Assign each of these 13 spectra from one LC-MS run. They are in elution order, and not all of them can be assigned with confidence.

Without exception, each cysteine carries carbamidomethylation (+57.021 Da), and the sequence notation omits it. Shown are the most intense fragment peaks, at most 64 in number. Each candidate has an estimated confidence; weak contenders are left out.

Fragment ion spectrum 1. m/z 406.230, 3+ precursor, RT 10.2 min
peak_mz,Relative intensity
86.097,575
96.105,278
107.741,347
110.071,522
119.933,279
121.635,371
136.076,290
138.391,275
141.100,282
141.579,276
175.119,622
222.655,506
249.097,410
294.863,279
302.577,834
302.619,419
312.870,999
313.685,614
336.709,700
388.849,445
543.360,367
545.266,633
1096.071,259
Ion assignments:
y5++: 336.709
b5: 545.266
y1: 175.119
L/I immonium: 86.097
y3++: 222.655
Sequences that fit: {"RSVSDVEIRR": "90%"}
Organism: Aspergillus brasiliensis | Order taken from the database: R1-D5, V6-E7, I8-R9

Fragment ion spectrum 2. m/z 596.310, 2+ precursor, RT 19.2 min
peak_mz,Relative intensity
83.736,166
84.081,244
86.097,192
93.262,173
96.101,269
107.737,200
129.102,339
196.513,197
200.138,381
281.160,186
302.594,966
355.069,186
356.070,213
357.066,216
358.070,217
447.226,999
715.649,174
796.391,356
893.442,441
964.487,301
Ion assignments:
y9++: 447.226
y9: 893.442
a2: 200.138
y8: 796.391
y10: 964.487
b3-H2O: 281.160
Sequences that fit: {"QVAPPSGPDAPR": "90%"}
Organism: Aspergillus brasiliensis | Order taken from the database: Q1-V2, P5-R12

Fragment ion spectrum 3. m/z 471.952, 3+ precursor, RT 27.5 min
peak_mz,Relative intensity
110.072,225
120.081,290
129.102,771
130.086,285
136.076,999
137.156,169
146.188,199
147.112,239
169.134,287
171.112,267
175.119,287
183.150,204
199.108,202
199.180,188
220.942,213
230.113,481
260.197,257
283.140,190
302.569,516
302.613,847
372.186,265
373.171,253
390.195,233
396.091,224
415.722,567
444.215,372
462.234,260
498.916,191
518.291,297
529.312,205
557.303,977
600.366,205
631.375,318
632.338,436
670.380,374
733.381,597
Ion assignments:
b5: 557.303
y1-H2O: 129.102
b6: 670.380
b4: 444.215
y5: 631.375
y4: 518.291
y1-NH3: 130.086
y3-H2O: 372.186
y3-NH3: 373.171
y1: 147.112
y3: 390.195
Sequences that fit: {"TRDALILLKQDK": "99%"}
Organism: Aspergillus brasiliensis | Order taken from the database: T1-A4, Q10-D11

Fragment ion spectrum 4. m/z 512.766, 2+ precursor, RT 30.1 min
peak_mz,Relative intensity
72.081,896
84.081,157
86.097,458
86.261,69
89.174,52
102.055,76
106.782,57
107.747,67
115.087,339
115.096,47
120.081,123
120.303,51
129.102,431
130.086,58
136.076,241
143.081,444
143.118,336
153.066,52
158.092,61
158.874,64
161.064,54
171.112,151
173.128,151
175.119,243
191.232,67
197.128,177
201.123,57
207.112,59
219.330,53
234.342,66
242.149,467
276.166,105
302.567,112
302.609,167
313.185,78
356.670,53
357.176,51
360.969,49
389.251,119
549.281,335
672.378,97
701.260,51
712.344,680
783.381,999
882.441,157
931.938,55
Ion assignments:
y6: 783.381
V immonium: 72.081
y5: 712.344
b3: 242.149
L/I immonium: 86.097
b2: 143.081
a2: 115.087
int AV-CO: 143.118
y4: 549.281
y1: 175.119
Y immonium: 136.076
y7: 882.441
int AV: 171.112
y3: 389.251
y2: 276.166
b4: 313.185
y1-NH3: 158.092
Sequences that fit: {"AAVAYCLTR": "99%"}
Organism: Aspergillus brasiliensis | Order taken from the database: none

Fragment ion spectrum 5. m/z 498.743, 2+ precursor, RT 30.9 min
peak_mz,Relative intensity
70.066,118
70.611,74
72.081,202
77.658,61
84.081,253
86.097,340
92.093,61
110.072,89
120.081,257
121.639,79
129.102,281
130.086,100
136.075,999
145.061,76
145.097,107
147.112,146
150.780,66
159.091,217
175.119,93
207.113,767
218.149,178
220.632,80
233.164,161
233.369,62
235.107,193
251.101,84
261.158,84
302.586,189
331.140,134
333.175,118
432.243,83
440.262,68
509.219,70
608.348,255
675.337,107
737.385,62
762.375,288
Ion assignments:
Y immonium: 136.075
a2: 207.113
y7: 762.375
y1-H2O: 129.102
K-NH3 immonium: 84.081
W immonium: 159.091
V immonium: 72.081
b2: 235.107
y2: 218.149
y1: 147.112
int SGW: 331.140
y3: 333.175
y6: 675.337
y1-NH3: 130.086
int YS: 251.101
y4: 432.243
int SG: 145.061
Sequences that fit: {"AYSGWVDAK": "99%"}
Organism: Aspergillus brasiliensis | Order taken from the database: A1-Y2, G4-W5

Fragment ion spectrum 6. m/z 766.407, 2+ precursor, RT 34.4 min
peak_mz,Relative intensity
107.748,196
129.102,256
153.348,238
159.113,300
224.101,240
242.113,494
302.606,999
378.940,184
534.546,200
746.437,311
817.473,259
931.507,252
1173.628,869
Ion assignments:
y12: 1173.628
b3-H2O: 242.113
y7: 746.437
y8: 817.473
y1-H2O: 129.102
y9: 931.507
Sequences that fit: {"ATSVGANNASAQSLLK": "90%"}
Organism: Aspergillus brasiliensis | Order taken from the database: A1-V4, G5-N7, S10-K16

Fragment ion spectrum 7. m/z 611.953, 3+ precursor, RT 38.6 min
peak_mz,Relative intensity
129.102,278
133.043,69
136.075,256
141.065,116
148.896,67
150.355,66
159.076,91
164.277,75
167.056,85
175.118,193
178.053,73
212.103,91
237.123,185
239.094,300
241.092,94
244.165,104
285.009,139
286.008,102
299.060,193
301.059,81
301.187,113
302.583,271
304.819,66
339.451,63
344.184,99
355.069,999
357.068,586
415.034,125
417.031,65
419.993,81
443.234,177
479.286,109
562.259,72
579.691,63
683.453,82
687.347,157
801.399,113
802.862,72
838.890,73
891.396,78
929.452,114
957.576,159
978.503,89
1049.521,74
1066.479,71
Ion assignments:
Y immonium: 136.075
y1: 175.118
y5: 443.234
y7: 687.347
b2-H2O: 141.065
y9: 929.452
y8: 801.399
y7++: 344.184
b2: 159.076
b3-H2O: 212.103
y15++: 802.862
Sequences that fit: {"GTAGYNFGHQNPFGGPGR": "90%"}
Organism: Aspergillus brasiliensis | Order taken from the database: G1-T2, G4-H9, P12-F13, G14-G17

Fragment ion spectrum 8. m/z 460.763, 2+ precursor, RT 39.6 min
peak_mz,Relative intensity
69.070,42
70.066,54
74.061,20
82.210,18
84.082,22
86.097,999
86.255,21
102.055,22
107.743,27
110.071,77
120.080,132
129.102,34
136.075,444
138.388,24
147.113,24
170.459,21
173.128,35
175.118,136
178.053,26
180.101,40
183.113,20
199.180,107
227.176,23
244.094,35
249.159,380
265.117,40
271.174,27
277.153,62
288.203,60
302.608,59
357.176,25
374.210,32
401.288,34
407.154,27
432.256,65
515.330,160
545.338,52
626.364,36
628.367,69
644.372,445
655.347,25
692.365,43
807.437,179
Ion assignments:
L/I immonium: 86.097
y5: 644.372
Y immonium: 136.075
a2: 249.159
y6: 807.437
y4: 515.330
y1: 175.118
int IL-CO: 199.180
b2: 277.153
y2: 288.203
y5-H2O: 626.364
int EN: 244.094
y3: 401.288
int YEN: 407.154
y2-NH3: 271.174
int ENI: 357.176
int IL: 227.176
E immonium: 102.055
Sequences that fit: {"IYENILR": "99%"}
Organism: Aspergillus brasiliensis | Order taken from the database: none

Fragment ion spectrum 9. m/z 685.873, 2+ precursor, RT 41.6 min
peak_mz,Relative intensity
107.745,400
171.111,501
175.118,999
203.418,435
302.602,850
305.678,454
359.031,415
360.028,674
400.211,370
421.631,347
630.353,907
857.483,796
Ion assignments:
y1: 175.118
y5: 630.353
y7: 857.483
b2: 171.111
Sequences that fit: {"LGANSANILVQDR": "90%"}
Organism: Aspergillus brasiliensis | Order taken from the database: L1-G2, A3-A6, N7-I8, L9-D12

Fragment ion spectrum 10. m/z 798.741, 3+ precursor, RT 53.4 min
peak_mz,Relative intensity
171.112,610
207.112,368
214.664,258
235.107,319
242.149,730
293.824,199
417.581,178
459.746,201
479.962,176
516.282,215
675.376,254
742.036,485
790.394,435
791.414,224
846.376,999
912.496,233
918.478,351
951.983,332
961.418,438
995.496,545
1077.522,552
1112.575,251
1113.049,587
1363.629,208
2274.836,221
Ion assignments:
b3: 242.149
b2: 171.112
y18++: 995.496
y20+++: 742.036
y7: 790.394
int AY-CO: 207.112
y8: 918.478
y17++: 951.983
int AY: 235.107
y9++: 516.282
b13: 1363.629
y8++: 459.746
Sequences that fit: {"AVAYSGLKEEDEALKDLQEASK": "90%"}
Organism: Aspergillus brasiliensis | Order taken from the database: A1-V2, G6-A13, D16-K22

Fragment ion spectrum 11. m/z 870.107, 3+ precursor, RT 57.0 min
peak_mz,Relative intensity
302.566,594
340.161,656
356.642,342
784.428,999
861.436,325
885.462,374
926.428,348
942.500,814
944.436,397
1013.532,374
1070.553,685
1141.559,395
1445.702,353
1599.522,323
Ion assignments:
y9: 784.428
y11: 942.500
y13: 1070.553
int PGGQ: 340.161
b10: 944.436
y12: 1013.532
y10: 885.462
b10-H2O: 926.428
Sequences that fit: {"ISVEWGGSGAPGGQIAAGAGTPAAAAQGAK": "60%"}

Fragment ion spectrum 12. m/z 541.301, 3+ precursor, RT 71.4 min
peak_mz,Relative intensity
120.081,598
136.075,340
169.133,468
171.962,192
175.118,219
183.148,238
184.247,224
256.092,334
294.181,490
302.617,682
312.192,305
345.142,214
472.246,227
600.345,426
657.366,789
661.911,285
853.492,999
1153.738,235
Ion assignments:
y9: 853.492
y7: 657.366
int PIT-H2O: 294.181
y6: 600.345
b3-H2O: 256.092
int PIT: 312.192
y1: 175.118
b4: 345.142
Sequences that fit: {"DTGAPITIPVGPGTLGR": "90%"}
Organism: Aspergillus brasiliensis | Order taken from the database: D1-A4, P5-I8, P9-V10, P12-G16

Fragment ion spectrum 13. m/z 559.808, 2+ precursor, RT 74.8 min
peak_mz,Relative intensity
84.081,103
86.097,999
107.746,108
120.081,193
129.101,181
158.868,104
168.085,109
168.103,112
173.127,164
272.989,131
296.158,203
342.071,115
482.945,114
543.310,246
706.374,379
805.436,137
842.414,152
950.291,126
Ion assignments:
L/I immonium: 86.097
y6: 706.374
y5: 543.310
b3-H2O: 296.158
y1-H2O: 129.101
y7: 805.436
K-NH3 immonium: 84.081
Sequences that fit: {"(ac)-ASIVYPDLAK": "90%"}
Organism: Aspergillus brasiliensis | Order taken from the database: A1-I3, P6-K10

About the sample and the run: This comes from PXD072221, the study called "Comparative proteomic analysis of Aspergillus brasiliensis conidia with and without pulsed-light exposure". The sample originates from Aspergillus brasiliensis CBS 101740. Experimental condition: strain: CBS 101740; material: conidia; treatment: untreated control; dose: 0 J/cm2. Proteolysis was carried out with trypsin. The mass spectrometer was Q Exactive HF.